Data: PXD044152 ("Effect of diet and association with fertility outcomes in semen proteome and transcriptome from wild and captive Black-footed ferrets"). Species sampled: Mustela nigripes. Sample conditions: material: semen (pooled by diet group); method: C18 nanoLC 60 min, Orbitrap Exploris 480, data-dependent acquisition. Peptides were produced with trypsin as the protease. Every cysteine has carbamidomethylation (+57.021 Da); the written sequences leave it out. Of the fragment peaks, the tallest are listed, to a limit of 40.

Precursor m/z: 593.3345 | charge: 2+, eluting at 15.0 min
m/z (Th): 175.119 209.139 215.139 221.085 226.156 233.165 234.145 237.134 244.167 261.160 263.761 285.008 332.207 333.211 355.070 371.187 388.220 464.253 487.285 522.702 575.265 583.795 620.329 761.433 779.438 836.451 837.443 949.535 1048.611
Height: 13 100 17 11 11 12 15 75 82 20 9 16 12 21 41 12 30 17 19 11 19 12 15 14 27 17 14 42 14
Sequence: HVISSVVGYPK (99%)
PTMs: none
Formula: C55H88N14O15
Monoisotopic mass: 1184.6554 Da
Share of listed intensity explained: 57%
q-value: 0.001
Protein match: Actin-related protein T2 (ACTRT2, M3Z8W5)
Measured neutral mass: 1184.654 Da
Order not shown by the fragments: S4-V7, P10-K11
Explained peaks:
209.139: a2
226.156: y2-H2O
237.134: b2
244.167: y2
332.207: b3-H2O
464.253: y4
761.433: b8-H2O
779.438: b8
836.451: y8
949.535: y9
1048.611: y10